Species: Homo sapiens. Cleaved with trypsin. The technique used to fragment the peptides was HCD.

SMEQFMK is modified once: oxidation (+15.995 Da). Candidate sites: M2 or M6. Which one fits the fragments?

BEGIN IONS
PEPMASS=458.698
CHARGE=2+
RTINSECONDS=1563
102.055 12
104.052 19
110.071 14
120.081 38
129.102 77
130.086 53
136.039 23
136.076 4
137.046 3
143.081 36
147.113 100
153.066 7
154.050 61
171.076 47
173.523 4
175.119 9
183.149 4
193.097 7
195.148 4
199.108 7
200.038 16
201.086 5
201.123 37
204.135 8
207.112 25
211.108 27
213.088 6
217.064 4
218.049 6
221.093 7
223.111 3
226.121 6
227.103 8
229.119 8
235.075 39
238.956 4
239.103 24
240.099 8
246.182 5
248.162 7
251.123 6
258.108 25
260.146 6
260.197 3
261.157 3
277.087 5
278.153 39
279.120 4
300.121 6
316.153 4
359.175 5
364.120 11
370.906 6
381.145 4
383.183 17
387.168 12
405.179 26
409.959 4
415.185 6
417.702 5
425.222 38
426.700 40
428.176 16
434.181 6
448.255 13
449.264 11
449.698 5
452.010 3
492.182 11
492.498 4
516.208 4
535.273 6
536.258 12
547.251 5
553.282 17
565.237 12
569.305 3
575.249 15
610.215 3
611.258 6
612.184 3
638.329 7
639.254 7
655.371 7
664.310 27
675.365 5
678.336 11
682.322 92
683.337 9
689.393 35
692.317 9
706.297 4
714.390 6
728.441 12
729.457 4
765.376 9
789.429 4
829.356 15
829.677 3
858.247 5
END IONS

There is a fit between b2 at 235.075, y2 at 278.153 and y5 at 682.322 and M2, and none between b2 at 235.075, y2 at 278.153 and y5 at 682.322 and M6. The modification resides on M2; written in full, SM[+15.9949]EQFMK.

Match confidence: 99%
Peak assignments: imm E at 102.055 | imm M at 104.052 | imm F at 120.081 | y1-H2O at 129.102 | y1-NH3 at 130.086 | y1 at 147.113 | b2-CH4SO at 171.076 | b2-H2O at 217.064 | b2 at 235.075 | y2 at 278.153 | b3-CH4SO at 300.121 | b3 at 364.120 | y6-CH4SO++ at 383.183 | EQF-H2O internal at 387.168 | EQF internal at 405.179 | y6++ at 415.185 | y3 at 425.222 | p-CH4SO++ at 426.700 | b4-CH4SO at 428.176 | p-H2O++ at 449.698 | b4 at 492.182 | y4-H2O at 535.273 | y4-NH3 at 536.258 | y4 at 553.282 | b5-CH4SO at 575.249 | b5 at 639.254 | y5-H2O at 664.310 | y5 at 682.322 | y6 at 829.356